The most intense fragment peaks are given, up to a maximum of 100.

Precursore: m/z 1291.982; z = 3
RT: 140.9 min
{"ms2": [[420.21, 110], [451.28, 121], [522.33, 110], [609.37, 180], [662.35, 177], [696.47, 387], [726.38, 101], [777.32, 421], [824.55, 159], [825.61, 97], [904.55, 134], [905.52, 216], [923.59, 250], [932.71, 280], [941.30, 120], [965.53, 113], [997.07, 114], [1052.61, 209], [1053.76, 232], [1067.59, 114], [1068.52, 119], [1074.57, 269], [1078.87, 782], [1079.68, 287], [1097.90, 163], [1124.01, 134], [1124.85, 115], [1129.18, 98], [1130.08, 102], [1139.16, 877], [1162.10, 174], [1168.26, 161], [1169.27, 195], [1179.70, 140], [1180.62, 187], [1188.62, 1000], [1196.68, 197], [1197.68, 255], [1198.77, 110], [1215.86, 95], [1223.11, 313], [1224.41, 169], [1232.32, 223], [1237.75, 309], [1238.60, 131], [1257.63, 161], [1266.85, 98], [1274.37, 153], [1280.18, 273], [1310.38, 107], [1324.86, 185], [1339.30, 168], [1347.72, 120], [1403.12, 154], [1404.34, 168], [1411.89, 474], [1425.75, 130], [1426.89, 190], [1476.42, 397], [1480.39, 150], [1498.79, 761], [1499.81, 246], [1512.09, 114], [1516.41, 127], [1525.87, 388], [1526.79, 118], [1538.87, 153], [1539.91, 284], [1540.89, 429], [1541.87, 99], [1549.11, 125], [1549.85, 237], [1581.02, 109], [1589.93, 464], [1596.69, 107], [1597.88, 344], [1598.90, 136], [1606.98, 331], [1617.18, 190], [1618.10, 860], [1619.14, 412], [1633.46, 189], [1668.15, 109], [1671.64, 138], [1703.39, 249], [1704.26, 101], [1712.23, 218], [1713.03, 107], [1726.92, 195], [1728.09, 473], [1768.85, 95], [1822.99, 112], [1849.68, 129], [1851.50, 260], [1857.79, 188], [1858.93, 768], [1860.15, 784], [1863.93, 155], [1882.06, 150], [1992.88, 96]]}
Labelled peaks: b17++ 1188.62 | b16++ 1139.16 | y12 1498.79 | b22++ or y11 1411.89 | y28++ 1728.09 | b25++ 1589.93 | b4 777.32 | b23++ 1476.42 | b24++ 1525.87 | y4 696.47 | y13 1597.88 | y26++ 1606.98 | b18-H2O++ 1223.11 | y9 1237.75 | b10 1539.91 | y15++ 932.71 | b15++ 1074.57 | b7 1197.68 | y6 923.59 | b28-H2O++ 1703.39 | y12 isotope 1499.81 | y17++ 1053.76 | b18++ 1232.32 | b28++ 1712.23 | b5 905.52 | y7 1052.61 | y14 1726.92 | b26++ 1633.46 | y8 or b7-NH3 1180.62 | y10 1324.86 | y3 609.37 | b3 662.35 | y19++ 1168.26 | y5 824.55 | y15 or b13-H2O 1863.93 | b13 1882.06 | b17-H2O++ or b7-H2O 1179.70 | y27++ 1671.64 | y13 isotope 1598.90 | y9 isotope 1238.60 | y1 451.28 | b21++ 1347.72 | b6 1068.52 | y16++ or b14-H2O++ 997.07 | b1 420.21 | y2 522.33 | b7 isotope 1198.77 | b20-H2O++ 1310.38 | b16-H2O++ 1130.08 | b19-H2O++ 1266.85 | y5 isotope 825.61 | y20-H2O++ 1215.86 | b12 1768.85
First choice: [+304.2071]-DIEN[+0.9840]QYETQITQIEHEVSSSGQEVQSSAK[+304.2071] (favoured); [+304.2071]-DIENQYETQ[+0.9840]ITQIEHEVSSSGQEVQSSAK[+304.2071] (outside chance); [+304.2071]-DIENQYETQITQ[+0.9840]IEHEVSSSGQEVQSSAK[+304.2071] (outside chance); [+304.2071]-DIENQ[+0.9840]YETQITQIEHEVSSSGQEVQSSAK[+304.2071] (outside chance)
Species: Homo sapiens; Precursor neutral mass: 3872.924 Da

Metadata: Organism of origin: Homo sapiens. Protease: trypsin. Setup: Orbitrap Fusion, CID. Fragment tolerance: 0.5 m/z.